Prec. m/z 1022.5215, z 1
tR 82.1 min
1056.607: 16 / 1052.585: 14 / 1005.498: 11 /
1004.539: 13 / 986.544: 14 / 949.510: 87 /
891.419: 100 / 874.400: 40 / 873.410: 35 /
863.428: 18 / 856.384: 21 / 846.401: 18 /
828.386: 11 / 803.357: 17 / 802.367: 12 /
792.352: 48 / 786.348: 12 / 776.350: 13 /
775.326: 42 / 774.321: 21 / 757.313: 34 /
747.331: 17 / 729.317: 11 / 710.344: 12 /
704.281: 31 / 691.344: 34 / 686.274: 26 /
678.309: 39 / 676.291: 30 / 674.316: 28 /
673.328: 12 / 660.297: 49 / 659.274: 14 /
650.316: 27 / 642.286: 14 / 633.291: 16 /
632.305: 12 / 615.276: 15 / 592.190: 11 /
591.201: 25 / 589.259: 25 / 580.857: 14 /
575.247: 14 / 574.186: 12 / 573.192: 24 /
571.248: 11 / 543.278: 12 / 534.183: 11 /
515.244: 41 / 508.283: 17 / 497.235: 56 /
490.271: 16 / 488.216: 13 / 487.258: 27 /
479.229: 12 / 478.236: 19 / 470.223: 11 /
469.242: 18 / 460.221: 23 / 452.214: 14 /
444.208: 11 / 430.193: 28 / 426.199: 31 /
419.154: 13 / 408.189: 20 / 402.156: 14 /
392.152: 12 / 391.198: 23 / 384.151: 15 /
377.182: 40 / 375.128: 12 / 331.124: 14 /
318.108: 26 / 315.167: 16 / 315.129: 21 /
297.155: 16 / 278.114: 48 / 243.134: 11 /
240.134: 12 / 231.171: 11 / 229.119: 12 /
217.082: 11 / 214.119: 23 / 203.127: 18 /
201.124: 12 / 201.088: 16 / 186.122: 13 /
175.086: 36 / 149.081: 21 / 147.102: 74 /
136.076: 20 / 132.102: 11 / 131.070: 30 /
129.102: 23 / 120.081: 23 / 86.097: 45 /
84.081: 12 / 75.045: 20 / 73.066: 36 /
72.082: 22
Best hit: AEGGSLYNVL, probability 0.90
PTMs: none
Monoisotopic mass: 1021.5080 Da
Bond coverage: 7 of 9
Neutral mass: 1021.514 Da
Stretches of unproven order: A1-E2
Assigned peaks: 72.082 is V immonium, 86.097 is L/I immonium, 132.102 is y1, 136.076 is Y immonium, 201.088 is b2, 231.171 is y2, 315.129 is b4, 315.167 is GGSL internal, 331.124 is EGGS internal, 377.182 is YNV internal, 384.151 is b5-H2O, 391.198 is LYN internal, 402.156 is b5, 497.235 is b6-H2O, 508.283 is y4, 515.244 is b6, 650.316 is a7, 660.297 is b7-H2O, 678.309 is b7, 775.326 is b8-NH3, 792.352 is b8, 863.428 is a9, 873.410 is b9-H2O, 874.400 is b9-NH3, 891.419 is b9, 1005.498 is p-NH3

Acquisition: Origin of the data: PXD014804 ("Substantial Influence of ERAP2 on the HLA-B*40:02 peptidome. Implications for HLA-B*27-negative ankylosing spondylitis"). This one is from Homo sapiens. The sample: strain: HMy2.C1R transfected with HLA-B*40:02; material: B lymphoblastoid cells; extract: HLA class I-bound peptides (W6/32 immunoaffinity, acid elution). Enzyme: none (no digestion step). Mass spectrometer Q Exactive, fragmentation HCD.